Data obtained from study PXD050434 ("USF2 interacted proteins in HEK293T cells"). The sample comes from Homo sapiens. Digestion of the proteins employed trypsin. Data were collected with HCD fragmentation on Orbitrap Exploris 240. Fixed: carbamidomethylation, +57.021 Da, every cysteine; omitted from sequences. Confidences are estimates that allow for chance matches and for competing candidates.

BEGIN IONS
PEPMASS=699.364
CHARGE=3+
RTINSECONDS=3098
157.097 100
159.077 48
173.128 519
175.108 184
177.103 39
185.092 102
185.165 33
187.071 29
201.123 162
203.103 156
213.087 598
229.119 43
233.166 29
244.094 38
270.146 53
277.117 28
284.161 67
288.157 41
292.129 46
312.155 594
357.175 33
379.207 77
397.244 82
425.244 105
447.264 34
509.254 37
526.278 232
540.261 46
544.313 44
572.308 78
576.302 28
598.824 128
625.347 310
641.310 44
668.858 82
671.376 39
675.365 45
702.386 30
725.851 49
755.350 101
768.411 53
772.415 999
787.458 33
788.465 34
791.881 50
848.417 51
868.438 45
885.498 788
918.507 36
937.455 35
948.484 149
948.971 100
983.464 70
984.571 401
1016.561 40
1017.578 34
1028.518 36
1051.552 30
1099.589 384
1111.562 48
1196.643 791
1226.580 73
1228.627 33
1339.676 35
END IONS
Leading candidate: SISLLDQLDKDINTFSMR (0.99)
Explained intensity: 25%
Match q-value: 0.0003
Protein match: Nucleolar protein 56 (NOP56, O00567)
Residues: 171-188
Species: Homo sapiens
Observed mass: 2095.070 Da
Specificity: one end was not made by the enzyme
Residues the ladder does not order: S1-I2, D6-Q7, F15-R18
What each peak is:
| m/z | ion |
|---|---|
| 312.155 | y(5)-H2O++ |
| 173.128 | a(2) |
| 201.123 | b(2) |
| 948.484 | y(16)++ |
| 755.350 | y(6) |
| 1226.580 | y(10) |
| 983.464 | y(8) |
| 270.146 | b(3)-H2O |
| 848.417 | y(14)++ |
| 791.881 | y(13)++ |
| 725.851 | y(12)-NH3++ |
| 1111.562 | y(9) |
| 540.261 | y(4) |
| 868.438 | y(7) |
| 641.310 | y(5) |
| 288.157 | b(3) |
| 671.376 | b(12)++ |
| 1339.676 | y(11) |
| 357.175 | internal-LDQ |
| 1228.627 | b(11) |